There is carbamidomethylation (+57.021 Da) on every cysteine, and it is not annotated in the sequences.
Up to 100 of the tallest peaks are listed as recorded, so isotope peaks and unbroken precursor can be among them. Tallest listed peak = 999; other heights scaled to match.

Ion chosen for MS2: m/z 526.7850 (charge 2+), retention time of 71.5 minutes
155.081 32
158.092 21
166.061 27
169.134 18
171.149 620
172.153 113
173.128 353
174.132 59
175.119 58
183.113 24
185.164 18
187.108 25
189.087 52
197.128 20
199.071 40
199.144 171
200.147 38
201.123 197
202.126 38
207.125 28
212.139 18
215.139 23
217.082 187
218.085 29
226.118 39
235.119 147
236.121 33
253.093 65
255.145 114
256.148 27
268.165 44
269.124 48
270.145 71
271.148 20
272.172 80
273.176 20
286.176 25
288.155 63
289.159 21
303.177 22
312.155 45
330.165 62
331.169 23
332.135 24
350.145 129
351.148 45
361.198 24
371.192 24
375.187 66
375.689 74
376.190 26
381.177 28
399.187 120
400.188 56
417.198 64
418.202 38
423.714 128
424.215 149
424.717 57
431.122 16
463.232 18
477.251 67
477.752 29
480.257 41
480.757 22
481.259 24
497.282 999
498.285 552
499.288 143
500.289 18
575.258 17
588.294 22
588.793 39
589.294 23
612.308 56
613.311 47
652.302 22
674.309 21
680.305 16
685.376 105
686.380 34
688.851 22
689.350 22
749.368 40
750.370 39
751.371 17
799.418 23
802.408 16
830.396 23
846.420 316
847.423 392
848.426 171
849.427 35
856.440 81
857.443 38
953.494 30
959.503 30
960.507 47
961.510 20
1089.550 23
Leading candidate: VPGNPNLWR (90%)
Elemental formula: C48H73N15O12
Monoisotopic mass: 1051.5563 Da
Error: -0.8 ppm
Share of listed intensity explained: 7%
Cleavages seen: 6 of 8
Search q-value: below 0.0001
Protein match: YHS domain protein (SPO0954, Q5LUU8)
Protein positions: 109-117
Taxon: Ruegeria pomeroyi
Measured neutral mass: 1051.555 Da
Residues the ladder does not order: P5-L7
Fragment assignments: 158.092: y1-NH3, 169.134: a2, 175.119: y1, 197.128: b2, 361.198: y2, 477.251: y8^2, 477.752: y8^2 iso1, 685.376: y5, 686.380: y5 iso1, 799.418: y6, 856.440: y7, 857.443: y7 iso1, 953.494: y8

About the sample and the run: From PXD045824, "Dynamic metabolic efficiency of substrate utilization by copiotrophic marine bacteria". The study covers Alteromonas macleodii and Ruegeria pomeroyi DSS-3. Recorded for this sample: strain: DSS-3; material: cells; medium: acetate. enzyme=trypsin. Spectra were acquired on Orbitrap Fusion.